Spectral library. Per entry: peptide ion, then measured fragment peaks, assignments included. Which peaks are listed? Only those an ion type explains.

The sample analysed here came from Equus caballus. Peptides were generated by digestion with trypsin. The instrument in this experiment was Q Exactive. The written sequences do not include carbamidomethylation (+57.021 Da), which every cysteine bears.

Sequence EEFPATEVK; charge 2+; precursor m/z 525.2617
102.0554 15 a1
120.0809 100 imm F
129.1023 44 y1-H2O
130.0863 22 y1-NH3
147.1127 26 y1
169.0970 11 internal PA
231.0973 39 a2
241.0817 17 b2-H2O
246.1811 16 y2
259.0924 25 b2
270.1451 11 internal PAT
322.6843 32 y6^2
399.1870 21 internal PATE
476.2690 14 y4
547.3083 14 y5
644.3613 39 y6
791.4282 10 y7
Confidence in the match: confident, 99%

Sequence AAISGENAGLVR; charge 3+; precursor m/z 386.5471
102.0553 41 imm E
115.0868 61 a2
143.0815 27 b2
143.1179 14 internal GL-CO
145.0606 16 internal SG
158.0923 24 y1-NH3
171.1126 16 internal GL
175.1189 98 y1
187.0711 13 internal GE
201.1232 13 internal IS
257.1600 23 y2-NH3
274.1872 60 y2
444.2926 100 y4
515.3298 27 y5
612.3452 11 y6-NH3
629.3726 19 y6
815.4348 11 y8
885.4429 10 y9-NH3
902.4690 17 y9
Confidence in the match: confident, 99%